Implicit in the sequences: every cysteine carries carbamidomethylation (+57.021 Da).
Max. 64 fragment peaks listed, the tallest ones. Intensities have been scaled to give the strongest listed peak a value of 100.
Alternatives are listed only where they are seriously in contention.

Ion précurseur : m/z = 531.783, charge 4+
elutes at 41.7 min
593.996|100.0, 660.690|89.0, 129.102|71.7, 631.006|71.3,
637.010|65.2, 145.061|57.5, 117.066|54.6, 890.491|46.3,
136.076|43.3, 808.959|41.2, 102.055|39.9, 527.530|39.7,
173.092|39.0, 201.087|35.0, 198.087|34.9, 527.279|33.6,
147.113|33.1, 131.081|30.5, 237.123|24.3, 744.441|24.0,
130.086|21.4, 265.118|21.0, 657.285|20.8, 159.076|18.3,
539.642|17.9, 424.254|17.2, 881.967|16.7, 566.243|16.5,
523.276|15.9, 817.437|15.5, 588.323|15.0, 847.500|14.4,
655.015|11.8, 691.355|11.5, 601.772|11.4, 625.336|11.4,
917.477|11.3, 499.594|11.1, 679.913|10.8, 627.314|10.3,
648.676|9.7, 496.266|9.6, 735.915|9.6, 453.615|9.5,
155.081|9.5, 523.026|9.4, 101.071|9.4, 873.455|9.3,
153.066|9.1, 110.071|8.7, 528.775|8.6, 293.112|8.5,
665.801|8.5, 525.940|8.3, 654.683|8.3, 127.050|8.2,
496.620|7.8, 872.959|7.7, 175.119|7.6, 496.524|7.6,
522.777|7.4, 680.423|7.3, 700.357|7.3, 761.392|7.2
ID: GSAEYEELRKNPQKAYLK (90%)
Modifications: none; Calculated monoisotopic mass: 2123.1011 Da; Share of listed intensity explained: 70%; Cleavages seen: 8 of 17; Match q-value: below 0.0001; Precursor neutral mass: 2123.103 Da; Order not fixed by the main ion series: G1-S2, L8-N11, P12-L17
Fragment annotation: y1 147.113; y7 847.500; y7 2+ 424.254; y11 2+ 679.913; y11 3+ 453.615; y12 2+ 744.441; y13 2+ 808.959; y13 3+ 539.642; y14 2+ 890.491; y14 3+ 593.996; y15 3+ 637.010; y16 3+ 660.690; b2 145.061; y1-H2O 129.102; y1-NH3 130.086; b2-H2O 127.050; b3-H2O 198.087; a2 117.066; precursor-H2O 4+ 527.279; precursor-NH3 4+ 527.530; int. SA-CO 131.081; int. SA 159.076; int. AE-CO 173.092; int. AE 201.087; int. EY-CO 265.118; int. EY 293.112; immonium Q 101.071; immonium E 102.055; immonium Y 136.076

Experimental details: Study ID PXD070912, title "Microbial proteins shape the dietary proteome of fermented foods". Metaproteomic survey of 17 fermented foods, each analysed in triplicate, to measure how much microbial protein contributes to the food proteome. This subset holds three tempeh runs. Sample details: material: tempeh; extract: SDS lysate, S-Trap tryptic peptides. The digesting enzyme was trypsin. Fragment spectra were generated by HCD and measured on Orbitrap Exploris 480.